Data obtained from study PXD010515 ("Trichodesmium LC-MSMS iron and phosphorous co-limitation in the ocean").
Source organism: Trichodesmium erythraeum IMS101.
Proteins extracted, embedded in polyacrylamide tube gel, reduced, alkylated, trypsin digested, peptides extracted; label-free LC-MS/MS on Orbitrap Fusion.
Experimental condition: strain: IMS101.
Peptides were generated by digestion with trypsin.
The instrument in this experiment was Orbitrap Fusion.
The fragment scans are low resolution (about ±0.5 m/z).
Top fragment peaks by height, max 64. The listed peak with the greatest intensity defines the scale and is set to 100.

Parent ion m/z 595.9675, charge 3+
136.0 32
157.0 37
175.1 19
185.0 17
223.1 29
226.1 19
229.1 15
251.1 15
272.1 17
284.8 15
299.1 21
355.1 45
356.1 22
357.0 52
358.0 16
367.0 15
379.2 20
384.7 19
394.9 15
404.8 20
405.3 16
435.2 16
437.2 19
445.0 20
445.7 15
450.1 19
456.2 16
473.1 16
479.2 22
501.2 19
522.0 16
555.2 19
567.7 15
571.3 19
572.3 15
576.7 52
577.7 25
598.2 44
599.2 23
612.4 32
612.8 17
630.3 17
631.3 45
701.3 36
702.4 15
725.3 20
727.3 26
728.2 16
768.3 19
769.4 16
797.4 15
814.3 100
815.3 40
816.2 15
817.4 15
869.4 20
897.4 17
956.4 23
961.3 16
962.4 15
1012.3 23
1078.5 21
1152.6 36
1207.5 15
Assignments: y_11(2+) at 576.7; y_6 at 631.3; a_2 or y_1-H2O at 157.0; y_11 at 1152.6; Imm-Y at 136.0; y_12(2+) at 612.4; y_9 at 956.4; y_9(2+) at 479.2; y_8 at 869.4; y_7 at 768.3; b_9-H2O(2+) at 450.1; y_1 at 175.1; b_2 at 185.0; b_3 at 272.1; b_4 or y_8(2+) at 435.2; b_16-H2O(2+) at 797.4
Likeliest peptide: SPSYQAPVSTHAGINTR 0.99
Modifications: none
Monoisotopic mass: 1784.8806 Da
Error: +0.1 ppm
Intensity explained: 28%
Bonds covered: 9 of 16
Observed mass: 1784.881 Da